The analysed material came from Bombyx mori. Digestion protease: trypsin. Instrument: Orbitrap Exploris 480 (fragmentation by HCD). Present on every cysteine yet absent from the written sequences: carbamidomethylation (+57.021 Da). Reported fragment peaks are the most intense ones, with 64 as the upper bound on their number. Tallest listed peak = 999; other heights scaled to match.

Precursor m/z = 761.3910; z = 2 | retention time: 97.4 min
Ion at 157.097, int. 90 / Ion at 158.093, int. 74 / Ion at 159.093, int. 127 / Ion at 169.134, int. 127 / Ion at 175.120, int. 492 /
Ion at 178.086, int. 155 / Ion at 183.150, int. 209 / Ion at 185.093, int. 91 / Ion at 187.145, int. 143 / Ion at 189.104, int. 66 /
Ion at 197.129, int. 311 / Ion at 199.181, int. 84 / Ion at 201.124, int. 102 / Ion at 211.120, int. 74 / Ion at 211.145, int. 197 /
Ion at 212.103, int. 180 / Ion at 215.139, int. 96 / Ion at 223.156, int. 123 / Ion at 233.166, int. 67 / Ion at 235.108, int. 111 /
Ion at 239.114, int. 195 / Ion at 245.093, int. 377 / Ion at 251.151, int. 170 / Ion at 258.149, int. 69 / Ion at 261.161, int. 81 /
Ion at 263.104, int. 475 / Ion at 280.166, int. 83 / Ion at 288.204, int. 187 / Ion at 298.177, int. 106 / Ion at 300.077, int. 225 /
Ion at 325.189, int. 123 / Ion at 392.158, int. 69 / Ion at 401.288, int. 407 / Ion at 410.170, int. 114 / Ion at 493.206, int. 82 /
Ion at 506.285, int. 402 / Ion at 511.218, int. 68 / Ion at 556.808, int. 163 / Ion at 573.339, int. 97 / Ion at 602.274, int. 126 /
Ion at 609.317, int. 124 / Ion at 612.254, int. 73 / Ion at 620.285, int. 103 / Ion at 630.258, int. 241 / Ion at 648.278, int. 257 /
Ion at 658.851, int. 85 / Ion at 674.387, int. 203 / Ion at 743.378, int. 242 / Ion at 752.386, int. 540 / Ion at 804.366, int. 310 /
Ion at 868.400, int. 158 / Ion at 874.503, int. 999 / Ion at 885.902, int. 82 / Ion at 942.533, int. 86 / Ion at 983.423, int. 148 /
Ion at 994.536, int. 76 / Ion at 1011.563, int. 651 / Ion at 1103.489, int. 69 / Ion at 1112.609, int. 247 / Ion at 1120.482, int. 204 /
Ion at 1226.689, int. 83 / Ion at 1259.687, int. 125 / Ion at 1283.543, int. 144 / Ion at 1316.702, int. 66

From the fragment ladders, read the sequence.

Precursor at m/z 761.3910 and 2+, hence neutral mass 1520.767 Da.

For the y series, read from the C-terminus and start from water plus a proton (19.018):
y1 175.120: +156.102 = R
y2 288.204: +113.084 = L/I
y3 401.288: +113.084 = L/I
y5 573.339: +172.051 = a gap that could be D + G
y6 674.387: +101.048 = T
y8 874.503: +200.116 = a gap that could be L/I + S, or T + V
y9 1011.563: +137.060 = H
y10 1112.609: +101.046 = T
y11 1259.687: +147.078 = F
y12 1316.702: +57.015 = G
From the last y ion to the intact peptide (MH+): 205.07 = Y with the terminal +42.01

Beginning at a proton (1.007), read the b ions from the N-terminus:
b2 263.104: +262.097 = a gap that could be D + F, or M + M
b3 410.170: +147.066 = F
b4 511.218: +101.048 = T
b5 648.278: +137.060 = H

Sequence with mass gaps: (ac)-YGFTH[200.116]T[172.051]LLR. L = Leu or Ile.

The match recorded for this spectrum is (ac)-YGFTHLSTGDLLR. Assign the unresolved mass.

200.116 = LS (calculated 200.116)
172.051 = GD (calculated 172.048)
The peptide's calculated mass is 1520.762 Da.

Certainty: 0.90
Assignments: y(1) 175.120, y(2) 288.204, y(3) 401.288, y(5) 573.339, y(6) 674.387, y(8) 874.503, y(9) 1011.563, y(9)++ 506.285, y(10) 1112.609, y(10)++ 556.808, y(11) 1259.687, y(12) 1316.702, y(12)++ 658.851, b(2) 263.104, b(3) 410.170, b(4) 511.218, b(5) 648.278, y(1)-NH3 158.093, y(9)-NH3 994.536, b(2)-H2O 245.093, b(3)-H2O 392.158, b(4)-H2O 493.206, b(10)-H2O 1103.489, a(1) 178.086, a(2) 235.108, a(5) 620.285, precursor-H2O++ 752.386, internal LS 201.124, internal TH-CO 211.120, internal HL-CO 223.156, internal TH 239.114, internal HL 251.151